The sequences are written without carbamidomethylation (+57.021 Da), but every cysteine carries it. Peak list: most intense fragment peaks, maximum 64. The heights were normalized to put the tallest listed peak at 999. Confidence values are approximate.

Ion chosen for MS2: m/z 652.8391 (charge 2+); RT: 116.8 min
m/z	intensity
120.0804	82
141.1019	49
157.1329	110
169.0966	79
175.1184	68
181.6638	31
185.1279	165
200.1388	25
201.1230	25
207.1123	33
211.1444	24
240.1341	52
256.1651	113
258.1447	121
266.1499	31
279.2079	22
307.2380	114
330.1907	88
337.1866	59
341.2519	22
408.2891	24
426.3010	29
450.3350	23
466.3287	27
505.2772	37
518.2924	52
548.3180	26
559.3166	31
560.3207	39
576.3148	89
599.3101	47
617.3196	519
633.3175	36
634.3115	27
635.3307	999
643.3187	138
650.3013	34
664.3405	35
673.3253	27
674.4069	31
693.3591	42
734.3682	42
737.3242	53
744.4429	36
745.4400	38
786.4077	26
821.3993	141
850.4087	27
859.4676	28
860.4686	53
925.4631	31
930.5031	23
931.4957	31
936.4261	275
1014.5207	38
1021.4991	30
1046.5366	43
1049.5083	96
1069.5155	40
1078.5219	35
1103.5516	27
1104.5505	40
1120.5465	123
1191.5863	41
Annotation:
175.1184 y_1
518.2924 y_4
633.3175 y_5
734.3682 y_6
821.3993 y_7
936.4261 y_8
1049.5083 y_9
1120.5465 y_10
1191.5863 y_11
185.1279 b_2
256.1651 b_3
157.1329 a_2
Proposed peptide: LAALDSTDTLER
Confidence in the match: very strong, 99%
Competing matches: nothing close
Mods: none
Molecular formula: C54H93N15O22
Bond coverage: 9 of 11
From protein: Putative antitoxin VapB49 (vapB49, P9WF15)
Precursor neutral mass: 1303.664 Da

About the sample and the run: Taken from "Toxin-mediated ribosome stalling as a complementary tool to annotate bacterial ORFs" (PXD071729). Sample organism: Mycobacterium tuberculosis H37Rv. The proteins were cleaved with trypsin. The peptides were measured on Orbitrap Eclipse.